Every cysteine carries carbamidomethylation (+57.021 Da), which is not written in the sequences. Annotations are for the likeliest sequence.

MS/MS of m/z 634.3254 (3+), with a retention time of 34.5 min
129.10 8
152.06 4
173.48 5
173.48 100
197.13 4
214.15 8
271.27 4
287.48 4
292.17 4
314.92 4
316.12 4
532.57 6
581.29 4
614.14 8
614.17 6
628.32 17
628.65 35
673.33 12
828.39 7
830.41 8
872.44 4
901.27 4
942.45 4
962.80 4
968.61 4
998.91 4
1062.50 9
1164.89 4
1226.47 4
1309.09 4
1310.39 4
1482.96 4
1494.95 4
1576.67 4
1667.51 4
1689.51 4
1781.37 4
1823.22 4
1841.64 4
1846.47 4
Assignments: 828.39: y(8); 1062.50: y(10) +PH; 581.29: y(11)^2+ +V; 673.33: y(13)^2+ +PS; 830.41: y(16)^2+ +DAK; 214.15: a(2); 628.32: precursor-H2O^3+; 628.65: precursor-NH3^3+
Top hit: QIDAKPSVPHGEGGQQPR (90%)
PTMs: none | Elemental formula: C80H129N27O27 | Precursor mass error: -0.4 ppm | Share of listed intensity explained: 30% | From protein: RRM domain-containing protein (CHLRE_12g560300v5, A0A2K3D5I3) | Protein's organism: Chlamydomonas reinhardtii | Measured neutral mass: 1899.954 Da

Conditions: The sample analysed here came from Chlamydomonas reinhardtii. Sample details: material: soluble secretome of mating gametes; extract: SDS-PAGE gel slice, tryptic digest. For digestion, trypsin was used. The spectra come from Orbitrap Fusion, and fragmentation was by HCD.